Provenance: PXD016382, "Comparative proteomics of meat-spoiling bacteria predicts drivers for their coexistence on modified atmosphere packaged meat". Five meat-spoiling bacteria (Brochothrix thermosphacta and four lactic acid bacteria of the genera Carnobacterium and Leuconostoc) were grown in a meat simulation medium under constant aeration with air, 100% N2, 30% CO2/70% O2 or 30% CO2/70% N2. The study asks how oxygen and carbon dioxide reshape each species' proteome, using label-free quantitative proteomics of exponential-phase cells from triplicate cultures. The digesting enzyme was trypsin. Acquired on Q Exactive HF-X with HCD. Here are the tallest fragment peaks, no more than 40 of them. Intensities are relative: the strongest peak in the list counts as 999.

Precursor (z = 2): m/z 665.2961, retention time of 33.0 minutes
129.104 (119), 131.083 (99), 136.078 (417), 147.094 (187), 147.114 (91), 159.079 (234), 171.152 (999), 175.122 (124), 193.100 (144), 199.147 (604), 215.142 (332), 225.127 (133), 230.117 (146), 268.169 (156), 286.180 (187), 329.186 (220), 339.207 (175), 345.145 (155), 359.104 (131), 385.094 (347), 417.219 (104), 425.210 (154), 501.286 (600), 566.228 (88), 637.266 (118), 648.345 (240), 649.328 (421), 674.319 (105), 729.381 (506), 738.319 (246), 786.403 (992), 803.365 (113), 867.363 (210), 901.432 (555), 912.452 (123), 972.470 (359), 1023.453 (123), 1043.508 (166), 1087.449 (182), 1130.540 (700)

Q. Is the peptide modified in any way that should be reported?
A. Yes, the peptide is modified: oxidation on M10.

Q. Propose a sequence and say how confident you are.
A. ELGYETADEM[Oxidation]R (almost certain)

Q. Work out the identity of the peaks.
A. 136.078 Imm-Y, 215.142 a2, 738.319 y6, 867.363 y7, 1087.449 y9, 225.127 b2-H2O, 175.122 y1, 1023.453 y9-CH4SO, 637.266 y5, 803.365 y7-CH4SO, 674.319 y6-CH4SO, 566.228 y4